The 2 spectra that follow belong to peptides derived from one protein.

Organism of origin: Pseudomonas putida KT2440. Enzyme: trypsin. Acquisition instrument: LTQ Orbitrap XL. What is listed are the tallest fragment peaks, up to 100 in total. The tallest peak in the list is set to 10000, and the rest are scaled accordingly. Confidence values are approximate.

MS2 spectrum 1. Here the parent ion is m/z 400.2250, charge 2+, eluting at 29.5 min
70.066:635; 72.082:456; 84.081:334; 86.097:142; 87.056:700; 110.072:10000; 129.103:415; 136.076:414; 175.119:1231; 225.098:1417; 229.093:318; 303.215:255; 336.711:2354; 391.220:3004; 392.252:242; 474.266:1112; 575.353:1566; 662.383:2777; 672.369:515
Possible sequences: {"HSSIVTR": "90%"}
Ion assignments: 72.082 immonium V, 86.097 immonium L/I, 110.072 immonium H, 175.119 y_1, 225.098 b_2, 391.220 parent-H2O 2+, 575.353 y_5, 662.383 y_6

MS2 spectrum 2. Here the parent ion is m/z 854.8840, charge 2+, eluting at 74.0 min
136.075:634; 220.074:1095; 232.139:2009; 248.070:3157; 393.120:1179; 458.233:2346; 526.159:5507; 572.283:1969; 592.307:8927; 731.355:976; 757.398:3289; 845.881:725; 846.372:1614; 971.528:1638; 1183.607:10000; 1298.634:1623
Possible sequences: {"C[Carbamidomethyl]SYDPDTLGKNPEGR": "99%"}
Ion assignments: 136.075 immonium Y, 220.074 a_2, 232.139 y_2, 248.070 b_2, 393.120 b_3-H2O, 458.233 y_4, 526.159 b_4, 572.283 y_5, 592.307 y_11 2+, 731.355 y_13 2+, 757.398 y_7, 845.881 parent-H2O 2+, 846.372 parent-NH3 2+, 971.528 y_9, 1183.607 y_11, 1298.634 y_12

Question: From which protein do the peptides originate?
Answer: Glutamine--tRNA ligase (glnS, Q88IU5).

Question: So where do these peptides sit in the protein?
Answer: HSSIVTR (38-44), CSYDPDTLGKNPEGR (449-463).

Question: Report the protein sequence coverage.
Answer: That is 22 of 567 residues, so 4%.